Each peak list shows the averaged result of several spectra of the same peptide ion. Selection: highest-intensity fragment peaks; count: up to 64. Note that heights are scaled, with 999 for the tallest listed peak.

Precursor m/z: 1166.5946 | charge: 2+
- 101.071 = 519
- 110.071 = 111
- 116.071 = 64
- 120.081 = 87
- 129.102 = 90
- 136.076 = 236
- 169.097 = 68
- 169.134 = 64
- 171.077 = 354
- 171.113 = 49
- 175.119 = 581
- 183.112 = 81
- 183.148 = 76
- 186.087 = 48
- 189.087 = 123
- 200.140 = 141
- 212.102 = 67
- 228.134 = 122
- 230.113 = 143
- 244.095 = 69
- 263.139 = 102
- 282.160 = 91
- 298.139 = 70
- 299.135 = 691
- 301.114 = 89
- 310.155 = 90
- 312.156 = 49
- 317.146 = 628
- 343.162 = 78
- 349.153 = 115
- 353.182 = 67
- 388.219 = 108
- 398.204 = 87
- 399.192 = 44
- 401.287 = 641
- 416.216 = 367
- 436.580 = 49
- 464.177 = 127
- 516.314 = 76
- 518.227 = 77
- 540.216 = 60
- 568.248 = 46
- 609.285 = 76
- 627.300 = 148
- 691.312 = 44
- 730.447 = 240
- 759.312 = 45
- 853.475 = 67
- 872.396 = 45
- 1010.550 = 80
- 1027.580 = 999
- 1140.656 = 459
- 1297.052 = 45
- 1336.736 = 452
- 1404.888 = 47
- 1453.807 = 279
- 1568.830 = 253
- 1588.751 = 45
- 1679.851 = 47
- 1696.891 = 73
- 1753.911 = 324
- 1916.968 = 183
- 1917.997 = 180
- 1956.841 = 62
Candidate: STQVYGQDVWLPAET[+27.9949]LDLIR (prob. 99%)
Modified residues: formylation on T15 | Monoisotopic mass: 2331.1747 Da | Backbone bonds with an ion: 10 of 19 | Protein: Isocitrate dehydrogenase [NADP] (icd, P08200) | Protein positions: 74-93
Marked peaks:
m/z 299.14: b3-H2O
m/z 401.29: y3
m/z 317.15: b3
m/z 175.12: y1
m/z 101.07: imm Q
m/z 1336.74: y11-H2O
m/z 416.22: b4
m/z 171.08: b2-H2O
m/z 1753.91: y15
m/z 1453.81: y12
m/z 1568.83: y13
m/z 136.08: imm Y
m/z 1916.97: y16
m/z 1918.00: y16 M+1
m/z 230.11: int(TQ)
m/z 200.14: int(QV-CO)
m/z 464.18: int(YGQD)
m/z 189.09: b2
m/z 228.13: int(QV)
m/z 349.15: int(YGQ)
m/z 388.22: a4
m/z 263.14: int(VY)
m/z 301.11: int(GQD)
m/z 398.20: b4-H2O
m/z 343.16: int(QDV)
m/z 516.31: y4
m/z 1696.89: y14
m/z 298.14: int(PAE)
m/z 244.10: int(QD)
m/z 169.10: int(PA)
m/z 212.10: int(TQ-H2O)
m/z 186.09: int(GQ)
m/z 1679.85: y14-NH3
m/z 399.19: b4-NH3

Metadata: The sample is from Escherichia coli. Fragmentation by HCD.